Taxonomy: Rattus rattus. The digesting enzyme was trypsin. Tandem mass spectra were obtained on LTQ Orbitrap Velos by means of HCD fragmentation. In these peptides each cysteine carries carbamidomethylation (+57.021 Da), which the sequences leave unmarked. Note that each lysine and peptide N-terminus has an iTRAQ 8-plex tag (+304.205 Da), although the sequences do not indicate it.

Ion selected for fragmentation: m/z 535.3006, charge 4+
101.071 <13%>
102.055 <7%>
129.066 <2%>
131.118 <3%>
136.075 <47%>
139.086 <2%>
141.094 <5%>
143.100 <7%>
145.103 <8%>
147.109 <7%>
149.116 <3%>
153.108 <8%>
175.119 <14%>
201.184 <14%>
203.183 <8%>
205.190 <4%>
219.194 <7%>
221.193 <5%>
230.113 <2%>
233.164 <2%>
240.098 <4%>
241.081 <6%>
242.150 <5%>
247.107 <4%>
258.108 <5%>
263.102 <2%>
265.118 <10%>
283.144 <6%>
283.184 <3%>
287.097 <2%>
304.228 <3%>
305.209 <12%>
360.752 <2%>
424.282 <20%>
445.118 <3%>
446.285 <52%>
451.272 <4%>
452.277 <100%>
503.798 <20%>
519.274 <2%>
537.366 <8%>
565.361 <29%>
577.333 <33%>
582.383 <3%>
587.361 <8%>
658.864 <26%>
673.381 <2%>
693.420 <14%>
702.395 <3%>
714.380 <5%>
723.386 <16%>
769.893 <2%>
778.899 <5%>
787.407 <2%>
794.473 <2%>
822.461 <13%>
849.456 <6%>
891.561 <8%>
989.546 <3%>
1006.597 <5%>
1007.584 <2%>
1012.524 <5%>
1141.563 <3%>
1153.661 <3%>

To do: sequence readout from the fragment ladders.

For precursor m/z 535.3006 and charge 4+: neutral mass 2137.173 Da.

The y-ion series, read from the C-terminus, with a start of 19.018 (water plus a proton):
y1 175.119: +156.101 = R
y(n) 891.561: +716.442 = an unread stretch
y(n) 1006.597: +115.036 = D
y(n) 1153.661: +147.064 = F
Remaining mass between the last y ion and MH+: 984.52 = an unread stretch

Series: b; read from: N-terminus; start: a proton (1.007):
b1 452.277: +451.270 = F with the terminal +304.21
b2 565.361: +113.084 = L/I
b3 693.420: +128.059 = Q
b4 822.461: +129.041 = E

The complement of y 1153.661 lies 163.07 from b 822.461: Y

Putting the steps together: FLQEYFD[716.442]R. This is not a full sequence. L is written for L/I.

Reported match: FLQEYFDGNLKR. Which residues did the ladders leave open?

GNLK[+304.2054] accounts for the 716.442 gap (calc. 716.449).
Its calculated mass is 2137.178 Da, and the precursor gives 2137.173.

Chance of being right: 0.99
Ion assignments:
mz,ion
101.071,imm Q
102.055,imm E
136.075,imm Y
175.119,y1
230.113,internal QE-CO
240.098,internal QE-H2O
242.150,internal LQ
258.108,internal QE
263.102,internal FD
287.097,internal DGN
305.209,whole tag
360.752,y3++
424.282,a1
446.285,y5++
452.277,b1
503.798,y6++
537.366,a2
565.361,b2
577.333,y7++
658.864,y8++
693.420,b3
714.380,y9-H2O++
723.386,y9++
778.899,y10-NH3++
787.407,y10++
794.473,a4
822.461,b4
891.561,y5
1006.597,y6
1007.584,y6 13C
1153.661,y7